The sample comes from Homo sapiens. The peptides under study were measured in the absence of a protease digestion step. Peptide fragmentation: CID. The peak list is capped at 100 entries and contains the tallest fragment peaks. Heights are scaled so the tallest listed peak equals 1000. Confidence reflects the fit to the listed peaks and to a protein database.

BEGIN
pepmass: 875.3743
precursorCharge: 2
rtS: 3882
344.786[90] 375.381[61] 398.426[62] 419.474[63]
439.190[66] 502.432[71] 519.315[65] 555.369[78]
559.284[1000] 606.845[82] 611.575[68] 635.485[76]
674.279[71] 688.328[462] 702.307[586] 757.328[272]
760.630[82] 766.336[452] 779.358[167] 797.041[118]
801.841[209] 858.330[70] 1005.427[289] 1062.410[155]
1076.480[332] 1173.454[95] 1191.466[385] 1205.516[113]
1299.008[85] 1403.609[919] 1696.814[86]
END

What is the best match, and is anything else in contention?
SMQPTEAMGEEPSRAE
How sure: 0.99

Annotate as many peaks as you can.
  559.284 y5
  674.279 b6
  688.328 y6
  702.307 y13(2+)
  757.328 b14-18(2+)
  766.336 b14(2+)
  801.841 b15(2+)
  1005.427 y9
  1062.410 b10
  1076.480 y10
  1173.454 b11-18
  1191.466 b11
  1205.516 y11
  1403.609 y13

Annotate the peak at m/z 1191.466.
Identity of m/z 1191.466: b11 - the first 11 residues (SMQPTEAMGEE), charge 1+.

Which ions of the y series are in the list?
y5, y6, y9, y10, y11 and y13.

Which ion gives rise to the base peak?
Peak m/z 559.284 -> y5: the last 5 residues (PSRAE), charge 1+.

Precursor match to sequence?
Compared with the calculated m/z (875.3746), the error amounts to -0.3 ppm.